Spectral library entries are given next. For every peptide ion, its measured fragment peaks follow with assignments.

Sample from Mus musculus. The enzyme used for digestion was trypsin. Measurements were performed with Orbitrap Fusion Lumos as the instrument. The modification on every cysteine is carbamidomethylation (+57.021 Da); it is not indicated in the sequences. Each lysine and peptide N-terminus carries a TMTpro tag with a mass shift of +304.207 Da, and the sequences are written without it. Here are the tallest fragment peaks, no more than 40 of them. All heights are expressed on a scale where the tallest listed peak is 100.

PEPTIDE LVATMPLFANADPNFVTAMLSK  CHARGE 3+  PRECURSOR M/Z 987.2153
(820.496 100) b5
(689.455 77) b4
(538.355 65) y2
(212.104 55) internal-PN
(359.173 51) internal-PNF
(120.081 49) imm F
(451.322 49) y1
(588.407 40) b3
(954.563 40) y6
(651.440 38) y3
(671.444 38) b4-H2O
(418.300 32) b1
(782.482 32) y4
(517.367 31) b2
(1030.630 29) b7
(802.483 27) b5-H2O
(211.145 26) internal-PL
(853.508 23) y5
(183.150 21) internal-PL-CO
(104.053 19) imm M
(806.486 17)
(305.217 15) whole tag
(230.170 14)
(390.305 14) a1
(186.087 14) internal-AN
(358.216 13) internal-PLF
(792.495 12) a5
(729.361 11)
(675.448 11)
(401.748 11)
(458.244 11) internal-PNFV
(147.103 10)
(1053.628 10) y7
(459.276 10)
(645.430 9)
(184.108 9) internal-PN-CO
(552.369 8)
(110.072 8)
(788.468 8)
(474.203 8) internal-DPNF
Chance of being right: 99%

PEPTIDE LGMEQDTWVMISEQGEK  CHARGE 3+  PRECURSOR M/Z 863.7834
(159.092 100) imm W
(1079.540 60) b7
(451.323 52) y1
(624.306 51)
(637.386 47) y3
(1061.525 41) b7-H2O
(978.488 39) b6
(606.363 38) b3
(735.407 30) b4
(540.275 24)
(981.527 21) y6
(418.301 17) b1
(894.483 16) y5
(580.369 16) y2
(120.081 15)
(230.172 14)
(136.076 14)
(748.414 13) y4-NH3
(1080.528 13)
(765.447 11) y4
(1035.529 11)
(305.216 11) whole tag
(110.072 11)
(475.324 10) b2
(217.084 9) internal-DT
(531.269 9)
(610.315 9)
(368.205 8)
(1237.609 8)
(189.088 8) internal-DT-CO
(327.130 8)
(522.358 8)
(489.752 8)
(845.575 8)
(432.238 7)
(217.138 7)
(635.437 7)
(636.396 7)
(1341.783 7)
(142.958 6)
Chance of being right: 99%